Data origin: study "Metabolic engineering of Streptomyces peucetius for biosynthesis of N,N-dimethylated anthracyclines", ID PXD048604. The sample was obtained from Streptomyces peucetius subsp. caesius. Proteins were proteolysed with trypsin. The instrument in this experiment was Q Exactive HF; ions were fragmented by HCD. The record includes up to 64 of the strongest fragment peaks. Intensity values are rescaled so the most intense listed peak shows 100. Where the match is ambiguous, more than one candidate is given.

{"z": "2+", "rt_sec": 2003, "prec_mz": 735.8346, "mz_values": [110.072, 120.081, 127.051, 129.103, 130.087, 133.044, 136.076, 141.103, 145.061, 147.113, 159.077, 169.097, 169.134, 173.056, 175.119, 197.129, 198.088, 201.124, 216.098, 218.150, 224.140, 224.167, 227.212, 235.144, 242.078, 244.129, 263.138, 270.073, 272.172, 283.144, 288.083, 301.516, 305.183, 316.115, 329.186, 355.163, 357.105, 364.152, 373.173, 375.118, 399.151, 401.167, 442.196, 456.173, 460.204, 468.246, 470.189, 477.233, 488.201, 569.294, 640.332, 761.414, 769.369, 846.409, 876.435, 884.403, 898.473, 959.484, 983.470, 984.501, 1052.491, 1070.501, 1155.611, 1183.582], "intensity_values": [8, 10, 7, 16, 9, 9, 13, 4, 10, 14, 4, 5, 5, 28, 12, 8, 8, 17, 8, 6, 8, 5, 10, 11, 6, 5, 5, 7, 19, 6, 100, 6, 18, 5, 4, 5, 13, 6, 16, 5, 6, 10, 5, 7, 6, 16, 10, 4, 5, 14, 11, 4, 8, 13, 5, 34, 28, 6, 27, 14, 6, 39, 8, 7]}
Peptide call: N(+0.98)GDLSVDEATYSAK
Match confidence: near certain
Elemental formula: C61H95N15O27 | Error: +1.7 ppm | Explained intensity: 60% | Backbone bonds with an ion: 12 of 13 | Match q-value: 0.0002 | Order not fixed by the main ion series: N1-G2
Fragment annotation: y1-H2O (129.103) | y1-NH3 (130.087) | Imm-Y (136.076) | a2 (145.061) | y1 (147.113) | SA internal (159.077) | b2 (173.056) | y2-NH3 (201.124) | y2 (218.150) | b3-H2O (270.073) | b3 (288.083) | y3 (305.183) | DEA internal (316.115) | a4 (373.173) | b4 (401.167) | a5 (460.204) | y4 (468.246) | b5-H2O (470.189) | b5 (488.201) | y5 (569.294) | y6 (640.332) | y7 (769.369) | y8 (884.403) | y9 (983.470) | y10-H2O (1052.491) | y10 (1070.501) | y11 (1183.582)